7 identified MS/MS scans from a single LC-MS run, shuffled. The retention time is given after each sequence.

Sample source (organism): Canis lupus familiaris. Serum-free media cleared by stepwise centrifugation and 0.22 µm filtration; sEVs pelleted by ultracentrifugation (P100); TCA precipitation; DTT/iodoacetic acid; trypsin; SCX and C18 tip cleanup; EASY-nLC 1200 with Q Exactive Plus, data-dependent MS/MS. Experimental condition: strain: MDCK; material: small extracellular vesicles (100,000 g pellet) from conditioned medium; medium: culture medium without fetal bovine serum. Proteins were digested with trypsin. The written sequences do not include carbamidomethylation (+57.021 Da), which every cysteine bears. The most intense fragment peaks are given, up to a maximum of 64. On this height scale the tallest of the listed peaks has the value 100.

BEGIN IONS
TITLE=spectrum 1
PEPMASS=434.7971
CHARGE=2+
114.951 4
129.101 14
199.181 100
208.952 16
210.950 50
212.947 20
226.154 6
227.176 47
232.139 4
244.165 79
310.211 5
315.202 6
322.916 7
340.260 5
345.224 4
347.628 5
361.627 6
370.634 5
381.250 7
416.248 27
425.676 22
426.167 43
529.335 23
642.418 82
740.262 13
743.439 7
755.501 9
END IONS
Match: LLLITAPK, near certain, 99%
Peaks accounted for:
* 199.181 = a2
* 642.418 = y6
* 244.165 = y2
* 227.176 = b2
* 416.248 = y4
* 529.335 = y5
* 129.101 = y1-H2O
* 755.501 = y7
* 315.202 = y3
* 226.154 = y2-H2O
* 340.260 = b3
RT: 48.6 min

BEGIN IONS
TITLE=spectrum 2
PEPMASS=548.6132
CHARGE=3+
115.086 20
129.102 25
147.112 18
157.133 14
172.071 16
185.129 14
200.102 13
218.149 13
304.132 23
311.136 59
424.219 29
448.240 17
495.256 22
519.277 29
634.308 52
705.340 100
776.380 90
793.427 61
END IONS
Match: EAQLALGNAAADATEAK, near certain, 99%
Peaks accounted for:
* 705.340 = y7
* 776.380 = y8
* 311.136 = b3-H2O
* 634.308 = y6
* 424.219 = y9^2
* 519.277 = y5
* 129.102 = y1-H2O
* 495.256 = b5-H2O
* 147.112 = y1
* 448.240 = y4
* 172.071 = internal GN
* 157.133 = internal LA-CO
* 185.129 = internal LA
* 200.102 = internal AQ
* 218.149 = y2
RT: 45.1 min

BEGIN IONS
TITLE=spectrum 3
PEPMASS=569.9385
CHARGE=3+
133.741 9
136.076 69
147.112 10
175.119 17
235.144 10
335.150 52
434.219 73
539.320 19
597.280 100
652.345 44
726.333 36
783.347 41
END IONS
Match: LPQVTPSDSGEYVCR, near certain, 99%
Peaks accounted for:
* 597.280 = y4
* 434.219 = y3
* 136.076 = immonium Y
* 335.150 = y2
* 783.347 = y6
* 539.320 = b5
* 175.119 = y1
RT: 44.1 min

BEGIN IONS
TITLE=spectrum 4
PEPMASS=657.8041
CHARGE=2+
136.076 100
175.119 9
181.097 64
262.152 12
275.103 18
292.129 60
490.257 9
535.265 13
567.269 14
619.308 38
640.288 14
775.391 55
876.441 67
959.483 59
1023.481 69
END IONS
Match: YQM(+15.99)TGVEEVSR, near certain, 99%
Peaks accounted for:
* 136.076 = immonium Y
* 1023.481 = y9
* 876.441 = y8
* 292.129 = b2
* 959.483 = y9-CH4SO
* 775.391 = y7
* 619.308 = y5
* 275.103 = b2-NH3
* 567.269 = y10-H2O^2
* 262.152 = y2
* 490.257 = y4
* 175.119 = y1
RT: 22.8 min

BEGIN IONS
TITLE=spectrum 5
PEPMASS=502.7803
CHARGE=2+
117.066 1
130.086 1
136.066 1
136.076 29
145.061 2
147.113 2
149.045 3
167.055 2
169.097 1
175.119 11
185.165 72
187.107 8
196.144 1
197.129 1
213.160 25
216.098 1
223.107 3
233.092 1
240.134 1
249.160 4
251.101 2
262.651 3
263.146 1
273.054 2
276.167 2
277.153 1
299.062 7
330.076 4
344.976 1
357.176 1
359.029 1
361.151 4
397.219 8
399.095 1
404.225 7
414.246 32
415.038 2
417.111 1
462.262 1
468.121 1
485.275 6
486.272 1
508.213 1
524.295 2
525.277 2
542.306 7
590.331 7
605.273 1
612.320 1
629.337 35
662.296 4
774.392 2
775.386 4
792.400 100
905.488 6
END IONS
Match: VIYSQPAAR, near certain, 99%
Peaks accounted for:
* 792.400 = y7
* 185.165 = a2
* 629.337 = y6
* 414.246 = y4
* 136.076 = immonium Y
* 213.160 = b2
* 175.119 = y1
* 397.219 = y4-NH3
* 542.306 = y5
* 905.488 = y8
* 249.160 = internal IY-CO
* 223.107 = internal YS-CO
* 774.392 = y7-H2O
* 251.101 = internal YS
* 525.277 = y5-NH3
* 240.134 = internal PAA
* 277.153 = internal IY
* 233.092 = internal YS-H2O
* 169.097 = internal PA
* 216.098 = internal SQ
* 263.146 = y5-NH3^2
RT: 19.5 min

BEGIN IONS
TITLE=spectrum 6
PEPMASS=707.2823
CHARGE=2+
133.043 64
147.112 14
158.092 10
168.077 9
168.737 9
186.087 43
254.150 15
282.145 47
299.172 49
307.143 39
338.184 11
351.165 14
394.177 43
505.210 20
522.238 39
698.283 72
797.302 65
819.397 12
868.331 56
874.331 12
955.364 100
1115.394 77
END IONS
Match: QGICSACDQSCK, near certain, 99%
Peaks accounted for:
* 955.364 = y8
* 1115.394 = y9
* 698.283 = prec-H2O^2
* 797.302 = y6
* 133.043 = immonium C(cam)
* 868.331 = y7
* 299.172 = b3
* 282.145 = b3-NH3
* 394.177 = y3
* 186.087 = b2
* 307.143 = y2
* 522.238 = y4
* 505.210 = y4-NH3
* 147.112 = y1
* 874.331 = b8-H2O
* 158.092 = a2
* 168.077 = b2-H2O
RT: 13.9 min

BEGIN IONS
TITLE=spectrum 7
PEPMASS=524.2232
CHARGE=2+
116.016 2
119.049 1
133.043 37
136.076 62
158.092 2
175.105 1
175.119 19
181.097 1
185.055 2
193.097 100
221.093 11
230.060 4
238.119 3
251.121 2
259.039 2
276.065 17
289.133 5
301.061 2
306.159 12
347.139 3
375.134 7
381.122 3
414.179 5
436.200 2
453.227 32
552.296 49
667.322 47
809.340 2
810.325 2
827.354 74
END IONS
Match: GYCDVFMR, near certain, 99%
Peaks accounted for:
* 193.097 = a2
* 827.354 = y6
* 136.076 = immonium Y
* 552.296 = y4
* 667.322 = y5
* 133.043 = immonium C(cam)
* 453.227 = y3
* 175.119 = y1
* 276.065 = internal CD
* 306.159 = y2
* 221.093 = b2
* 375.134 = internal CDV
* 414.179 = y6^2
* 289.133 = y2-NH3
* 381.122 = b3
* 436.200 = y3-NH3
* 810.325 = y6-NH3
* 809.340 = y6-H2O
* 158.092 = y1-NH3
RT: 49.2 min